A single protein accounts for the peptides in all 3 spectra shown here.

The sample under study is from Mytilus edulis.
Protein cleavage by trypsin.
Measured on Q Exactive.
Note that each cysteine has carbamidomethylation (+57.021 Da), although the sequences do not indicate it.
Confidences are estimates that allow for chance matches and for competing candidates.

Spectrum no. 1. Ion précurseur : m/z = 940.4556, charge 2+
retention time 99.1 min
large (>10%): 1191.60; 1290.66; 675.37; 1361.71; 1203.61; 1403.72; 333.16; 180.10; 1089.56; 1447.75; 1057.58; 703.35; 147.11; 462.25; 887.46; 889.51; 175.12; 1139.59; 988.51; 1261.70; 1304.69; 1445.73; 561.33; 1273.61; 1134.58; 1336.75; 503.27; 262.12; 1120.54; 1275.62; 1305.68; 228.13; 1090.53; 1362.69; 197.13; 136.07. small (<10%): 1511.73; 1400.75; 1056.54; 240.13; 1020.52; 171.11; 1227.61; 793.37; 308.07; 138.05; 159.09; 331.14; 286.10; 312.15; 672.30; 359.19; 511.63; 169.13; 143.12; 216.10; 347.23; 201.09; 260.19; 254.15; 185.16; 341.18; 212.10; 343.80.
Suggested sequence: TSDNTGIGNMTINVDSLK 0.99
Peak labels:
147.11,y1
228.13,int(GIG)
260.19,y2
286.10,b3-H2O
347.23,y3
462.25,y4
561.33,y5
675.37,y6
889.51,y8
1020.52,y9
1134.58,y10
1191.60,y11
1304.69,y12
1361.71,y13
1445.73,y14-NH3

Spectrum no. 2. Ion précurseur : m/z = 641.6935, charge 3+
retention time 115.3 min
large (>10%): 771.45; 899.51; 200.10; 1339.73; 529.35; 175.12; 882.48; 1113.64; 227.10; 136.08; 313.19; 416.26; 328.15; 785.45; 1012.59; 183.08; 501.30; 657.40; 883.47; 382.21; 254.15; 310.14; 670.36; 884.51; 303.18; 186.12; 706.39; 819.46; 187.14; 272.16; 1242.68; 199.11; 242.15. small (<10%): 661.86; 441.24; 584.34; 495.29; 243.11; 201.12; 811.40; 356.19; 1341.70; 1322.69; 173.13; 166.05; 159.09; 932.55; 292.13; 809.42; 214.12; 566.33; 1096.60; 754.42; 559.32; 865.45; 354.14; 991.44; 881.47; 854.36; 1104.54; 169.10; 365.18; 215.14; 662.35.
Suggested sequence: AQLASLPETLQNQLLQR 0.99
Peak labels:
173.13,int(SL-CO)
175.12,y1
183.08,b2-NH3
187.14,int(TL-CO)
199.11,int(PE-CO)
200.10,b2
201.12,int(SL)
215.14,int(TL)
227.10,int(PE)
242.15,int(QL)
243.11,int(QN)
254.15,int(LAS-H2O)
272.16,int(LAS)
303.18,y2
310.14,int(PET-H2O)
313.19,b3
328.15,int(PET)
356.19,int(LQN)
416.26,y3
529.35,y4
566.33,b6-H2O
584.34,b6
657.40,y5
670.36,y11++
754.42,y6-NH3
771.45,y6
882.48,y7-NH3
899.51,y7
1012.59,y8
1096.60,y9-NH3
1113.64,y9
1242.68,y10
1339.73,y11

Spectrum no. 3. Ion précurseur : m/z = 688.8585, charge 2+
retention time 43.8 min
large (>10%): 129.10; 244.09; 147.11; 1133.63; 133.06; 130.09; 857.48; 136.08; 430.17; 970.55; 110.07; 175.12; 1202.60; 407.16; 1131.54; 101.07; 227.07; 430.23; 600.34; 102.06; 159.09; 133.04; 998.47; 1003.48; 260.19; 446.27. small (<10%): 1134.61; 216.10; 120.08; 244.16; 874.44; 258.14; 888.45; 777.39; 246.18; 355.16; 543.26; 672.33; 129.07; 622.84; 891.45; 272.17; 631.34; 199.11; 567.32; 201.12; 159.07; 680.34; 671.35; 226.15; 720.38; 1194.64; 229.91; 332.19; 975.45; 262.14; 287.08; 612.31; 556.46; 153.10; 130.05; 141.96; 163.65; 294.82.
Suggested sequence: DQYITRPEQVK 0.99
Peak labels:
101.07,immonium Q
102.06,immonium E
129.10,y1-H2O
130.09,y1-NH3
136.08,immonium Y
147.11,y1
216.10,a2
227.07,b2-NH3
244.09,b2
246.18,y2
355.16,int(PEQ)
407.16,b3
567.32,y9++
600.34,y5
622.84,y10-NH3++
631.34,y10++
680.34,p-NH3++
777.39,b6
857.48,y7
874.44,b7
970.55,y8
1003.48,b8
1131.54,b9
1133.63,y9

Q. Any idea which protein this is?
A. REL (MEDL_2397, A0A8S3PVQ6).

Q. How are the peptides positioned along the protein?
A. DQYITRPEQVK (338-348), TSDNTGIGNMTINVDSLK (450-467), AQLASLPETLQNQLLQR (468-484).

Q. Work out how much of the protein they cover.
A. Coverage 8% (46/597 residues).